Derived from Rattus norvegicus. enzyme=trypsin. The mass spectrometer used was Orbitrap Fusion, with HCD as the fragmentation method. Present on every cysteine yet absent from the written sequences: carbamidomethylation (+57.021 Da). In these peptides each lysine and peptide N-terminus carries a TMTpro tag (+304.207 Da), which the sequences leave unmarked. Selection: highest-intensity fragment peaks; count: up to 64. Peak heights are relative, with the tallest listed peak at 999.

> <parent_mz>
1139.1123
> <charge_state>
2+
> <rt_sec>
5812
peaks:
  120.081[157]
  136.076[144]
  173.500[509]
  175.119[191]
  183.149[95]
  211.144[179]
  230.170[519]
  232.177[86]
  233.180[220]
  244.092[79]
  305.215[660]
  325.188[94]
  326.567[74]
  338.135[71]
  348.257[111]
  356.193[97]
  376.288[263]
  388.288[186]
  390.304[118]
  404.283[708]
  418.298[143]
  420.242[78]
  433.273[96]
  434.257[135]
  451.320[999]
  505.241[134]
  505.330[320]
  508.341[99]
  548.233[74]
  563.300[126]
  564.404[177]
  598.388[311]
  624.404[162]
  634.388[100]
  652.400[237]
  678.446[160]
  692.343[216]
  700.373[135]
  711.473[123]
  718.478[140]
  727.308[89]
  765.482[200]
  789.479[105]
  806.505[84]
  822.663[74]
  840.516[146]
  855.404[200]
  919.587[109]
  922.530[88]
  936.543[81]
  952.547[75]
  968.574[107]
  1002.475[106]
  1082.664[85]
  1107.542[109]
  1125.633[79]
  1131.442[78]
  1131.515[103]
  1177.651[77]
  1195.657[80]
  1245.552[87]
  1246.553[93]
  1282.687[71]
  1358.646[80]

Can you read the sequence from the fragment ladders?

From precursor m/z 1139.1123 and charge 2+, the neutral mass comes to 2276.210 Da.

y series, read from the C-terminus, beginning at water plus a proton (19.018):
y1 451.320: +432.302 = K(+304.21)
y2 564.404: +113.084 = L/I
y3 678.446: +114.042 = N
y4 806.505: +128.059 = Q
y5 919.587: +113.082 = L/I
MH+ exceeds the last y ion by 1357.63, corresponding to an open gap

b ladder (N-terminus first), start = proton (1.007):
b1 434.257: +433.250 = E with the terminal +304.21
b2 563.300: +129.043 = E
b3 692.343: +129.043 = E
b4 855.404: +163.061 = Y
b5 1002.475: +147.071 = F
b6 1131.515: +129.040 = E
b7 1245.552: +114.037 = N
b8 1358.646: +113.094 = L/I

Match = EEEYFENIIQNLK, mass (calc.) = 2276.219 Da. The steps do not tell L from I, so the letters chosen there are not shown by the ladders.

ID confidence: 99%
Peak annotations: imm. F (120.081), imm. Y (136.076), tag ion (305.215), IQN internal (356.193), b1 (434.257), y1 (451.320), b2 (563.300), y2 (564.404), y3 (678.446), b3 (692.343), y4-17 (789.479), y4 (806.505), b4 (855.404), y5 (919.587), b5 (1002.475), b6 (1131.515), b7 (1245.552), b7 isotope (1246.553), b8 (1358.646)